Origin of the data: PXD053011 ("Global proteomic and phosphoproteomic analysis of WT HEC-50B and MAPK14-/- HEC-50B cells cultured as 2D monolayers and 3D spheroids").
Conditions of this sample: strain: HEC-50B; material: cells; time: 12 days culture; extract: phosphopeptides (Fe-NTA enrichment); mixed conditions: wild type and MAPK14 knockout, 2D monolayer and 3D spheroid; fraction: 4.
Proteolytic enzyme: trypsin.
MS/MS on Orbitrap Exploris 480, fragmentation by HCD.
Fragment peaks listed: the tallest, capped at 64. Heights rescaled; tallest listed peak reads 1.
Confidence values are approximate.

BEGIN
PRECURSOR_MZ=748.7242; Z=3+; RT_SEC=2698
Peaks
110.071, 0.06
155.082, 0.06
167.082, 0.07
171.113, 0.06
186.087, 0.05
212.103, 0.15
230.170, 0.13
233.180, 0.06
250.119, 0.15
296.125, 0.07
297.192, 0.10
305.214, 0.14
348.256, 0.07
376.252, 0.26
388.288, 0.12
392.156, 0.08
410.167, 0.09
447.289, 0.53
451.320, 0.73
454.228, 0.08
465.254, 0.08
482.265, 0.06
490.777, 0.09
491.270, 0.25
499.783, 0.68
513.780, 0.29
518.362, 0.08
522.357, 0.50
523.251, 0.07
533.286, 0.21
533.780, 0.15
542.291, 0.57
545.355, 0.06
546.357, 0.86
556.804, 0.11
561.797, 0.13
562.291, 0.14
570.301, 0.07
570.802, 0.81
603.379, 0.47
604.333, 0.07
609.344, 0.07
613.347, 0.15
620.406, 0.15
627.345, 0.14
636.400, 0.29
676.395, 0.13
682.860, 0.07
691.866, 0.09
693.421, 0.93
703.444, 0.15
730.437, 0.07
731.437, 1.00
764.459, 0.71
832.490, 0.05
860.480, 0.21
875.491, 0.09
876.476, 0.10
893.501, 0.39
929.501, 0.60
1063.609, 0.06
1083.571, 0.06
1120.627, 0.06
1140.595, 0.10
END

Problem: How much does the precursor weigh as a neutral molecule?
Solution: Subtract 1.00728 from the m/z and multiply the result by 3: 2243.151 Da.

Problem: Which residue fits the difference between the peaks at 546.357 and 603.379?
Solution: The spacing comes out at 57.022. That corresponds to glycine (G), residue mass 57.021.

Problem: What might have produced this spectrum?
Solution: (tmtpro)-AAVGQES(ph)PGGLEAGNAK(tmtpro)
Match confidence: confident

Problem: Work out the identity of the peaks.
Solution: 155.082 is PG internal, 171.113 is AV internal, 186.087 is GQ internal, 212.103 is PGG internal, 305.214 is intact tag, 348.256 is a1, 376.252 is b1, 447.289 is b2, 451.320 is y1, 454.228 is PGGLE internal, 518.362 is a3, 522.357 is y2, 546.357 is b3, 603.379 is b4, 609.344 is y10++, 636.400 is y3, 676.395 is y4-NH3, 693.421 is y4, 703.444 is a5, 731.437 is b5, 764.459 is y5, 832.490 is a6, 860.480 is b6, 875.491 is y6-H2O, 876.476 is y6-NH3, 893.501 is y6, 929.501 is b7-H3PO4, 1063.609 is y8, 1083.571 is b9-H3PO4, 1120.627 is y9, 1140.595 is b10-H3PO4

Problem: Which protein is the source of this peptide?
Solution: Sister chromatid cohesion protein PDS5 homolog A (PDS5A, Q29RF7), residues 1299 to 1315.

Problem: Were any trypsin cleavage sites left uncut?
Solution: None were missed.

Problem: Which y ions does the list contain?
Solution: y1, y2, y3, y4, y5, y6, y8, y9 and y10.

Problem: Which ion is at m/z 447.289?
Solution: m/z 447.289 is labelled b2, which refers to the first 2 residues (AA), charge 1+.